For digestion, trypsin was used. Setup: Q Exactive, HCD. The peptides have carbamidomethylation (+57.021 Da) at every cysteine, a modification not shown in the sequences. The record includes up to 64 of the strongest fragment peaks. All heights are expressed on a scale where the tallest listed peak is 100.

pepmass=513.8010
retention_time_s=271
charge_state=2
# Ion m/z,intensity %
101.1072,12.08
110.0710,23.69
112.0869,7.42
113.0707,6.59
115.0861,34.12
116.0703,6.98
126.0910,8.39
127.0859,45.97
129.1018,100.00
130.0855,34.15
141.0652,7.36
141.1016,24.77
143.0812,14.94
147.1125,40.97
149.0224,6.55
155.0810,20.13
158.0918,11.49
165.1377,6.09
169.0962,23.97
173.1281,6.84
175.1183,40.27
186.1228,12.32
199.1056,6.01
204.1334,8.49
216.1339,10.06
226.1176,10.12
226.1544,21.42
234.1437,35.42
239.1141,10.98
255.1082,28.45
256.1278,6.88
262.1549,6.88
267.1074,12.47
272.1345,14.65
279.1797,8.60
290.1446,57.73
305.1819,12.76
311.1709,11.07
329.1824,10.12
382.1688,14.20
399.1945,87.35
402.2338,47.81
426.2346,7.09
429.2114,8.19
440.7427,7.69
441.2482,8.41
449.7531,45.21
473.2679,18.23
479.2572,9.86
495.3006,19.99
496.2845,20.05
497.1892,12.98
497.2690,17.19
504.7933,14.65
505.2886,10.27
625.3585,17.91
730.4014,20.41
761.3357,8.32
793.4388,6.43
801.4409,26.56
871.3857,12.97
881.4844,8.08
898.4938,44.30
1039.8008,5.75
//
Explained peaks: {"a1": 101.11, "y1-H2O": 129.10, "y1-NH3": 130.09, "y1": 147.11, "y2-H2O": 216.13, "b2": 226.15, "y2": 234.14, "int(PAS)": 256.13, "b3-H2O": 279.18, "y3": 305.18, "int(AEK-H2O)": 311.17, "int(AEK)": 329.18, "y4": 402.23, "b4": 426.23, "b9^2+": 440.74, "b9^2+ iso1": 441.25, "y9^2+": 449.75, "y5": 473.27, "int(PAEKA)": 497.27, "precursor-H2O^2+": 504.79, "precursor-NH3^2+": 505.29, "b6": 625.36, "y7": 730.40, "y8": 801.44, "y9-NH3": 881.48, "y9": 898.49}
Top hit: KPAEKAPASK (confident)
Modified residues: none
Calculated monoisotopic mass: 1025.5869 Da
Precursor mass error: +0.5 ppm
Intensity explained: 47%
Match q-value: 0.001
Measured neutral mass: 1025.587 Da
Peptide ends: one end was not made by the enzyme